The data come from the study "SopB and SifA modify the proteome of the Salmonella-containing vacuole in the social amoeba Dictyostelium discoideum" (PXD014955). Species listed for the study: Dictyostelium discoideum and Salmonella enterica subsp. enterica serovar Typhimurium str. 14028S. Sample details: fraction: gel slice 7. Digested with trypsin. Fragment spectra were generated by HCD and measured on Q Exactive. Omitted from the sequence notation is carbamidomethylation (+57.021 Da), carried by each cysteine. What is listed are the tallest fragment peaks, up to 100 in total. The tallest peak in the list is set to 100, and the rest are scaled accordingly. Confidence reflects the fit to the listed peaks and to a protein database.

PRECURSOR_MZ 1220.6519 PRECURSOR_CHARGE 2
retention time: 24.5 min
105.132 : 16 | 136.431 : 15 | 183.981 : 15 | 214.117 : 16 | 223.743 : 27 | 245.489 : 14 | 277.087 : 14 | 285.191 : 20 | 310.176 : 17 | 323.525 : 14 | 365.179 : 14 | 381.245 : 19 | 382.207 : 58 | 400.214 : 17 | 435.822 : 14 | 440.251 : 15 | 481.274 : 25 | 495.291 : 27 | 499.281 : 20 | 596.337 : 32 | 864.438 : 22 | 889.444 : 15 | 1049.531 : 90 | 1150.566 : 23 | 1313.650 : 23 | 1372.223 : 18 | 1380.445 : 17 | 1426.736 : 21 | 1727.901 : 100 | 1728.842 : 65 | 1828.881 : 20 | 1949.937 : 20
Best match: GVGVSVITPGFIYTPLVDSLDYK
Confidence in the match: 90%
Elemental formula: C115H178N24O34
Calculated mass: 2439.2937 Da
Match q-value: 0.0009
Source protein: Short-chain dehydrogenase/reductase family protein (DDB_G0271720, Q75JE7)
Residues: 216-238
Taxon: Dictyostelium discoideum
Observed mass: 2439.289 Da
Annotation: y15 (1727.901) | y9 (1049.531) | b5-18 (382.207) | b6-18 (481.274) | y11 (1313.650) | y15(2+) (864.438) | y12 (1426.736) | b6 (499.281) | b5 (400.214) | y2 (310.176) | b3 (214.117)